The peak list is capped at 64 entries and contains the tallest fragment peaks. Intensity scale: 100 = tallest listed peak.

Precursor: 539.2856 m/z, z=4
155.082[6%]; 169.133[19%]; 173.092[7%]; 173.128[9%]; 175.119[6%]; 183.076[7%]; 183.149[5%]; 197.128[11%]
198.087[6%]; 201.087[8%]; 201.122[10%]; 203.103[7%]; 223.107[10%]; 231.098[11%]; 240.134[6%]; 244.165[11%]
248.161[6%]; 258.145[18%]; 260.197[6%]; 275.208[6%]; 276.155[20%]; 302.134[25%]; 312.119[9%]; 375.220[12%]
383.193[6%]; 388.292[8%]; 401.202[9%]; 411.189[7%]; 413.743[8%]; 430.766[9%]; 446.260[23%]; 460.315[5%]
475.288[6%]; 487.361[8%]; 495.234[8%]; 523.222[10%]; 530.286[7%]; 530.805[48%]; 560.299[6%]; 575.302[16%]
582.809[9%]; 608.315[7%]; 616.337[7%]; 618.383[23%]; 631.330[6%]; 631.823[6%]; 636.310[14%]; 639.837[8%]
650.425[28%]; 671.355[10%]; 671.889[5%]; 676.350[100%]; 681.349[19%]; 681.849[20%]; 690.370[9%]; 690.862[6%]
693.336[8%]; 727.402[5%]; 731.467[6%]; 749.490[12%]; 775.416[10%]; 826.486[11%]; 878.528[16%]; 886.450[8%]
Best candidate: GGQE(me)HLGKPVFNTVTEAVEK
Confidence in the match: moderate, 80%
Neutral mass: 2153.113 Da
Marked peaks:
258.15,y2-18
276.16,y2
302.13,int. TEA
375.22,y3
401.20,int. VTEA
446.26,y4
495.23,a5
523.22,b5
575.30,y5
582.81,b11^2
608.32,a6
631.33,b12-17^2
636.31,b6
639.84,b12^2
676.35,y6
681.35,b13-18^2
681.85,b13-17^2
693.34,b7
775.42,y7

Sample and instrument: Sampled organism(s): Maribacter sp. MAR_2009_72. The sample: strain: MAR_2009_72 (DSM 29384); material: cells; medium: HaHa_100V with 0.3 g/L casamino acids; treatment: galactose; dose: 2 g/L; time: harvest at OD600 0.25. Enzyme: trypsin. Which instrument and fragmentation? Q Exactive HF and HCD.